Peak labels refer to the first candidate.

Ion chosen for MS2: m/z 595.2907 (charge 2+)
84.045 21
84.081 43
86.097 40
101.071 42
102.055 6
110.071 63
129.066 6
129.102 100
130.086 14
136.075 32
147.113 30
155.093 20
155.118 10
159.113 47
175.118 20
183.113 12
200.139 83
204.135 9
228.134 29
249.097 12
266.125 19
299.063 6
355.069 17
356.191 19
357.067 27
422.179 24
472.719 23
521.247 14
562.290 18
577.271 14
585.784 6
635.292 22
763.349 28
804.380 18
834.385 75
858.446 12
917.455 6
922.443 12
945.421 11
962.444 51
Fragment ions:
175.118  y_1 +R
422.179  y_3 +C(cam)S
521.247  y_4 +V
635.292  y_5 +N
763.349  y_6 +Q
834.385  y_7 +A
962.444  y_8 +Q
228.134  b_2 +NL
356.191  b_3 +Q
945.421  y_8-17
472.719  y_8-18(2+)
200.139  a_2
84.045  immonium Q-17
86.097  immonium L/I
101.071  immonium Q
Peptide: NLQAQNVC(cam)SR
Confidence: near certain, 99%
Molecular formula: C46H80N18O17S
Calculated mass: 1188.5670 Da
Intensity explained: 47%
Bond coverage: 7 of 9
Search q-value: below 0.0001
Protein: Bleomycin hydrolase (100117484, A0A7M7H9Q7)
Location: 27-36
Taxon: Nasonia vitripennis

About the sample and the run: The origin of the sample is Nasonia vitripennis. Proteolysis: trypsin. Instrument: Q Exactive HF.